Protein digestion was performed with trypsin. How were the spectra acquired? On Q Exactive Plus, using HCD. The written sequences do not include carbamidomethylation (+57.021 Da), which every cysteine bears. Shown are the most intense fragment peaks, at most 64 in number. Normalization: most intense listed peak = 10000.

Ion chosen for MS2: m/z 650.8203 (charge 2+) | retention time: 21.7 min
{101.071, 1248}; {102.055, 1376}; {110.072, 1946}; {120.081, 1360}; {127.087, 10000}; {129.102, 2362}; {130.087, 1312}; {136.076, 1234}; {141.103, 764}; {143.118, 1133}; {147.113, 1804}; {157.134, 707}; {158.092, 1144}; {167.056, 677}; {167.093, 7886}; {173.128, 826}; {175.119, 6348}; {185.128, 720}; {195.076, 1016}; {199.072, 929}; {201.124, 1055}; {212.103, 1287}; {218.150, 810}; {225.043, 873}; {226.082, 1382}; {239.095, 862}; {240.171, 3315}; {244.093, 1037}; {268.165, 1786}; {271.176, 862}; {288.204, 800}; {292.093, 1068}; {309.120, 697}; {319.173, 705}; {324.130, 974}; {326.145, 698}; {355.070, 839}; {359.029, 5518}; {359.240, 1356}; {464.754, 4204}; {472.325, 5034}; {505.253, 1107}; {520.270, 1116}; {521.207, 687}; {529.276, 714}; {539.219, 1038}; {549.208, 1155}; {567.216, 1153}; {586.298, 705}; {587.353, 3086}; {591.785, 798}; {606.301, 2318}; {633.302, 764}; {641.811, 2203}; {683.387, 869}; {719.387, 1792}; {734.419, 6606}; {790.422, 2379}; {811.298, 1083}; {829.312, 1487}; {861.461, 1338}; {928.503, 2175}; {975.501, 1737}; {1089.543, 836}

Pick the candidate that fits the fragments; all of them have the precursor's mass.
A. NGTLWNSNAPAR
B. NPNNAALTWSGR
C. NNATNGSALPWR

Option: B; peptide: NPNNAALTWSGR. Matched b and y ions stand at 1 for A, 11 for B and 1 for C.

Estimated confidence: near certain, 99%
Marked peaks:
* 175.119 = y1
* 790.422 = y7
* 606.301 = y5
* 719.387 = y6
* 975.501 = y9
* 861.461 = y8
* 212.103 = b2
* 158.092 = y1-NH3
* 505.253 = y4
* 195.076 = b2-NH3
* 1089.543 = y10
* 319.173 = y3
* 326.145 = b3
* 309.120 = b3-NH3